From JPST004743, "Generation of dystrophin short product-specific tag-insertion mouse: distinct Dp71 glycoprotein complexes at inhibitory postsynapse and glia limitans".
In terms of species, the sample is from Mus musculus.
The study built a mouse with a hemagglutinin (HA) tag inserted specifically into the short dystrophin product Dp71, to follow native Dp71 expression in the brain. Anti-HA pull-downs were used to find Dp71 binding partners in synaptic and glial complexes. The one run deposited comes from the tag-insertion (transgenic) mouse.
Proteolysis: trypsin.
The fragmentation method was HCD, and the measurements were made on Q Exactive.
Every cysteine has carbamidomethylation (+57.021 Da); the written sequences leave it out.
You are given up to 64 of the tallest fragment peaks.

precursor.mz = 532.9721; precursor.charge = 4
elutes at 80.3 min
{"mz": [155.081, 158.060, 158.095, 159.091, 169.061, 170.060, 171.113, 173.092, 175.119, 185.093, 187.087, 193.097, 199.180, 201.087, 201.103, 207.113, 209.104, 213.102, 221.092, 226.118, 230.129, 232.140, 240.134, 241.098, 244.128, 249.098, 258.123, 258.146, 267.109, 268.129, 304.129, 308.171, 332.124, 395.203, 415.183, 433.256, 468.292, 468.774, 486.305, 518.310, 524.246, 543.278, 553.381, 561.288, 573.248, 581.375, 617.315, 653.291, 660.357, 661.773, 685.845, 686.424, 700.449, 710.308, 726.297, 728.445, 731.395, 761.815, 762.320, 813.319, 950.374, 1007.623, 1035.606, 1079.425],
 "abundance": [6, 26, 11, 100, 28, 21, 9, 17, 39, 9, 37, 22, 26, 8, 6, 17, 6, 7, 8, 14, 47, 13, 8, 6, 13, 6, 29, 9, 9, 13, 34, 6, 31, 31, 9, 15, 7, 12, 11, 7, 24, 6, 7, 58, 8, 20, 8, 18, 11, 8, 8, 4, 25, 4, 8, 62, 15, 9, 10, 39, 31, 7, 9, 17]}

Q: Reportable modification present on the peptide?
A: No, none.

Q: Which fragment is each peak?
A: 175.119 (y1), 232.140 (y2), 395.203 (y3), 524.246 (y4), 653.291 (y5), 813.319 (y6), 950.374 (y7), 1079.425 (y8), 661.773 (y10^2), 726.297 (y11^2), 761.815 (y12^2), 158.095 (y1-NH3), 169.061 (b2-H2O), 332.124 (b3-H2O), 159.091 (W immonium), 762.320 (y12^2 M+1)

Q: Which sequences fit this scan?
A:
* EGYAWAEDKEHCEEYGR (confidence 0.99)
Likely interfering peptide: RPLTLFHAVPSTEK/3 at m/z 532.64, with 468.292 (b4), 561.288 (y5), 581.375 (b5), 660.357 (y6), 728.445 (b6), 731.395 (y7), 1035.606 (b9)